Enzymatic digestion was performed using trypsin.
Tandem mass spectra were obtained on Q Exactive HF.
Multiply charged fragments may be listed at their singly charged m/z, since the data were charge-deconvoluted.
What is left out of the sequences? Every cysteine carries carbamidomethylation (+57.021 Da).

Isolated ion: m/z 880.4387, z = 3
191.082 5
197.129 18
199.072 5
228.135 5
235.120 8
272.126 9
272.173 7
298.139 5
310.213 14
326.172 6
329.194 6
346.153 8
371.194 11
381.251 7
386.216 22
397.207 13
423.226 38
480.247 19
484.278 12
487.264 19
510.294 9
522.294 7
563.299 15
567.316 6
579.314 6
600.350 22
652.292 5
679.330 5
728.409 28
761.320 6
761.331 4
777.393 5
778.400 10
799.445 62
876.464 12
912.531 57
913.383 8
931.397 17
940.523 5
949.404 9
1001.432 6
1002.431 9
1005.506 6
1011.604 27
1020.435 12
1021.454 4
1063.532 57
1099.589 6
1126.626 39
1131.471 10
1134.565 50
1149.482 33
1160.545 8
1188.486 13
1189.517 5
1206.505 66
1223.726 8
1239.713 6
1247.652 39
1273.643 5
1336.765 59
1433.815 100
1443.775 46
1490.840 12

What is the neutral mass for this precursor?
2638.294 Da = 3 × (m/z − 1.00728).

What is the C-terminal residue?
Arginine, symbol R.

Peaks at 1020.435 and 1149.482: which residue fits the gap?
With a residue mass of 129.043, glutamate (E) matches the gap of 129.047.

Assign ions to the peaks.
y2 +PR (272.173) | y3 +G (329.194) | y4 +G (386.216) | y5 +T (487.264) | y6 +L (600.350) | y7 +Q (728.409) | y8 +A (799.445) | y9 +L (912.531) | y10 +V (1011.604) | y11 +D (1126.626) | y12 +L (1239.713) | y13 +P (1336.765) | y14 +P (1433.815) | y15 +G (1490.840) | b2 +HP (235.120) | b7 (761.320) | b9 +ST (949.404) | b10 +A (1020.435) | b11 +E (1149.482) | b12 +G (1206.505) | b3-H2O (346.153) | b9-H2O (931.397) | b10-H2O (1002.431) | b11-H2O (1131.471) | b12-H2O (1188.486) | int PLD (326.172) | int PPLD (423.226) | int PPLDV (522.294)

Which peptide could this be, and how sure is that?
1. HPEGPQDSTAEGPPLDVLAQLTGGPR (very strong, 99%)

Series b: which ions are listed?
b2, b7, b9, b10, b11 and b12.

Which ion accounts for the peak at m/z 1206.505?
Ion b12 is the peak at m/z 1206.505: the first 12 residues (HPEGPQDSTAEG), charge 1+.

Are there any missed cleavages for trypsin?
No, none.